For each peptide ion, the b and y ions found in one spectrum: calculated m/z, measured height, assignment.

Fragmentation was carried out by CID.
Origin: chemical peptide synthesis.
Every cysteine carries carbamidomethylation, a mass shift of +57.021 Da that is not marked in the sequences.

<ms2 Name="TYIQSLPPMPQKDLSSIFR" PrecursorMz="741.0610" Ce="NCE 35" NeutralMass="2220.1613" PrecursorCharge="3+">
<masses>265.12 378.20 506.26 522.30 593.29 595.83 609.34 661.35 706.38 709.88 722.42 758.40 806.92 814.95 858.46 922.49 979.03 1031.52</masses>
<heights>50 30 20 10 20 80 50 10 110 30 20 999 20 130 320 260 180 30</heights>
<ion>"b2" "b3" "b4" "y4" "b5" "y10++" "y5" "y11++" "b6" "y12++" "y6" "y13++" "b14++" "y14++" "y15++" "y16++" "y17++" "b9"</ion>
</ms2>

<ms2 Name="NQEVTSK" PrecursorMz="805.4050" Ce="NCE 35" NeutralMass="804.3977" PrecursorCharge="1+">
<masses>234.14 243.11 335.19 372.15 434.26 471.22 563.30 572.27 659.30 691.36</masses>
<heights>50 270 699 999 769 799 589 300 180 140</heights>
<ion>"y2" "b2" "y3" "b3" "y4" "b4" "y5" "b5" "b6" "y6"</ion>
</ms2>

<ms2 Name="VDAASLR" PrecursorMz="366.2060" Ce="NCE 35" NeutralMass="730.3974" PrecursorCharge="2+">
<masses>175.12 215.10 259.16 286.14 288.20 357.18 375.24 444.21 446.27 517.31 632.34</masses>
<heights>40 549 20 160 40 380 440 20 240 999 170</heights>
<ion>"y1" "b2" "y5++" "b3" "y2" "b4" "y3" "b5" "y4" "y5" "y6"</ion>
</ms2>

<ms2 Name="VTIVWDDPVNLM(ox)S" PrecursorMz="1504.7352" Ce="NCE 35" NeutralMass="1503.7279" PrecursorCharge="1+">
<masses>480.21 579.28 599.36 676.33 714.38 791.36 829.41 906.39 926.46 1025.53 1092.47 1139.57 1191.54 1252.66 1304.62 1399.69 1405.67</masses>
<heights>10 10 20 500 20 230 70 90 30 210 430 160 140 999 50 589 20</heights>
<ion>"y4" "y5" "b5" "y6" "b6" "y7" "b7" "y8" "b8" "b9" "y9" "b10" "y10" "b11" "y11" "b12" "y12"</ion>
</ms2>

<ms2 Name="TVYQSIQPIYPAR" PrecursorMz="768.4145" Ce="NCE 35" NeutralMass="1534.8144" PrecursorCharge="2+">
<masses>343.21 364.19 492.25 506.27 579.28 586.82 619.36 668.36 692.36 716.41 717.89 820.42 844.47 917.47 957.55 1030.56 1044.58 1172.64 1193.62 1335.71 1361.71</masses>
<heights>350 20 30 310 50 50 20 430 190 999 190 300 579 10 120 140 190 50 380 30 20</heights>
<ion>"y3" "b3" "b4" "y4" "b5" "y10++" "y5" "y11++" "b6" "y6" "y12++" "b7" "y7" "b8" "y8" "b9" "y9" "y10" "b10" "y11" "b12"</ion>
</ms2>